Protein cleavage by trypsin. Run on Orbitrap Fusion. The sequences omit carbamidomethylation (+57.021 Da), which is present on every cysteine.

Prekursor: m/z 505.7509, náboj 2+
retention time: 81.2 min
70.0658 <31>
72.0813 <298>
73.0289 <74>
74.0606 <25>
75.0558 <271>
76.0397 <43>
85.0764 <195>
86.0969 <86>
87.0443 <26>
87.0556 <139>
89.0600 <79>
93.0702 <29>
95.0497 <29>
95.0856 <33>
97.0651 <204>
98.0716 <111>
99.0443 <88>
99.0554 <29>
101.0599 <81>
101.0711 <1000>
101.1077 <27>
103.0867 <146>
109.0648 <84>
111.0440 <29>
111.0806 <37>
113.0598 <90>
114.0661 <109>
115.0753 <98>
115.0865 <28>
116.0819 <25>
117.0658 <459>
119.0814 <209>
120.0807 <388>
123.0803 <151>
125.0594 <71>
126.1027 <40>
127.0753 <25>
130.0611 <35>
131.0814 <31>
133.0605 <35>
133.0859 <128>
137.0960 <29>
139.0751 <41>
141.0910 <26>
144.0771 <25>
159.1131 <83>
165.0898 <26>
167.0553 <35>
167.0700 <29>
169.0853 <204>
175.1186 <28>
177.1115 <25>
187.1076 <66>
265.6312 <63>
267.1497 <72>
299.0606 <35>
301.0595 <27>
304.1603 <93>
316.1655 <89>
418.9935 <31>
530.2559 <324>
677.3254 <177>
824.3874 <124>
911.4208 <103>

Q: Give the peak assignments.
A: 175.1186 [y_1+ +R] | 304.1603 [y_2+ +E] | 530.2559 [y_4+ +PE] | 265.6312 [y_4++] | 677.3254 [y_5+ +F] | 824.3874 [y_6+ +F] | 911.4208 [y_7+ +S] | 187.1076 [b_2+ +VS] | 316.1655 [b_3-H2O+] | 159.1131 [a_2+] | 70.0658 [Imm-P] | 72.0813 [Imm-V] | 120.0807 [Imm-F]

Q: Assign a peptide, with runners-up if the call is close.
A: VSFFPEER
Assignment confidence: confident, 99%

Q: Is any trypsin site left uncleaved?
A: Missed sites: 0.

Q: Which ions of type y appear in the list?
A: y1, y2, y4, y5, y6 and y7.

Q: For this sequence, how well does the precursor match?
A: Theoretical m/z 505.7507; mass error +0.3 ppm.

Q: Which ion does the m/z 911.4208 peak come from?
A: m/z 911.4208 is y_7+: the last 7 residues (SFFPEER), charge 1+.